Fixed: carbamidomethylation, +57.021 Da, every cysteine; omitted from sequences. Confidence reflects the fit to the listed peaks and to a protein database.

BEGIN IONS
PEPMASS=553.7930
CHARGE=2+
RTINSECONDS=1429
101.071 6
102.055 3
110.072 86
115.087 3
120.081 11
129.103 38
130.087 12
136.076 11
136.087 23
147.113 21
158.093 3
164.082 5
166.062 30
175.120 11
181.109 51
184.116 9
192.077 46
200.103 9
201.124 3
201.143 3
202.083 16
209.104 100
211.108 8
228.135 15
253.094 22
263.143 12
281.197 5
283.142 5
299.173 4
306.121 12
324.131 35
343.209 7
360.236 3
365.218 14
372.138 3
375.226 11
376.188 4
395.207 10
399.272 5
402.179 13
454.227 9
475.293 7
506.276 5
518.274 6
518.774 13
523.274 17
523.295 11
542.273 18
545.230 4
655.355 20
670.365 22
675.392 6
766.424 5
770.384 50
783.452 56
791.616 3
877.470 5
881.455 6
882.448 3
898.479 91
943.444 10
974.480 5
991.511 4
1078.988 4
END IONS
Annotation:
y(1) +K: 147.113
y(3) +GR: 360.236
y(4) +Y: 523.295
y(5) +F: 670.365
y(6) +L: 783.452
y(7) +D: 898.479
y(8)++ +H: 518.274
b(2) +AH: 209.104
b(3) +D: 324.131
y(1)-H2O: 129.103
y(1)-NH3: 130.087
y(3)-NH3: 343.209
y(4)-NH3: 506.276
y(6)-NH3: 766.424
y(7)-NH3: 881.455
b(3)-H2O: 306.121
b(8)-NH3: 943.444
a(2): 181.109
HD internal: 253.094
DLF internal: 376.188
imm(H): 110.072
imm(F): 120.081
imm(Y): 136.076
Candidate: AHDLFYGRK 99%
Elemental formula: C51H75N15O13
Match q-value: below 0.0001
Precursor neutral mass: 1105.571 Da
Order not shown by the fragments: G7-R8

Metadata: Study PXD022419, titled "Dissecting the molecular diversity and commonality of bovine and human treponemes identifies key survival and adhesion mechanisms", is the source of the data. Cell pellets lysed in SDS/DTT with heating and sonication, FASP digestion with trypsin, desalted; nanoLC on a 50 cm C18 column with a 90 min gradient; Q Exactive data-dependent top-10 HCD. Sample details: material: cell pellet. Proteins were subjected to digestion with trypsin. Note that the instrument was Q Exactive.